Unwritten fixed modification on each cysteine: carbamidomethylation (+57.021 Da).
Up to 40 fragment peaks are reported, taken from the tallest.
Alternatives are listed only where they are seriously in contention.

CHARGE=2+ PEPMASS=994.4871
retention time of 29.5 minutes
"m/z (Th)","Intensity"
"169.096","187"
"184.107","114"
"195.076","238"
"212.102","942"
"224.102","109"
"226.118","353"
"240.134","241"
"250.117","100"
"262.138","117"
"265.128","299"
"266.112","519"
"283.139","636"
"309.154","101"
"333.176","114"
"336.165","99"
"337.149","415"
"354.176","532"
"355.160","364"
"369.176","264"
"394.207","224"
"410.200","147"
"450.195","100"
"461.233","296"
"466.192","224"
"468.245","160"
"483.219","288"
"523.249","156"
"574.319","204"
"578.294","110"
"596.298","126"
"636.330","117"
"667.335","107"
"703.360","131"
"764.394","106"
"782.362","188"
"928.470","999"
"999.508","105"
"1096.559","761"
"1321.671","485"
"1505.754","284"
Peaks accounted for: 262.138 [y2], 333.176 [y3], 461.233 [y5], 574.319 [y6], 703.360 [y7], 928.470 [y9], 999.508 [y10], 1096.559 [y11], 1321.671 [y14], 1505.754 [y16], 212.102 [b2], 283.139 [b3], 354.176 [b4], 483.219 [b5], 195.076 [b2-17], 265.128 [b3-18], 266.112 [b3-17], 336.165 [b4-18], 337.149 [b4-17], 466.192 [b5-17], 184.107 [a2], 169.096 [int. PA], 226.118 [int. PQ], 240.134 [int. PAA], 355.160 [int. PQE], 369.176 [int. PAAE], 394.207 [int. PAPQ], 410.200 [int. PSPGA], 468.245 [int. PQEL], 523.249 [int. PAPQE], 596.298 [int. PQELGA], 636.330 [int. PAPQEL]
Candidates, best first:
1. NPAAEPSPGAPAPQELGAADK	0.99
Modifications: none
Precursor mass error: -2.5 ppm
Share of listed intensity explained: 92%
Order not fixed by the main ion series: N1-P2, P6-S7, P8-A10, P13-Q14, G17-A18, D20-K21

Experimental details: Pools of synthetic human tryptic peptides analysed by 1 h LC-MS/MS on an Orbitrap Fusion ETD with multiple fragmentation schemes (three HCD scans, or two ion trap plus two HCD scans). Experimental condition: run type: standard. Frag. method: HCD. Material: synthetic peptides.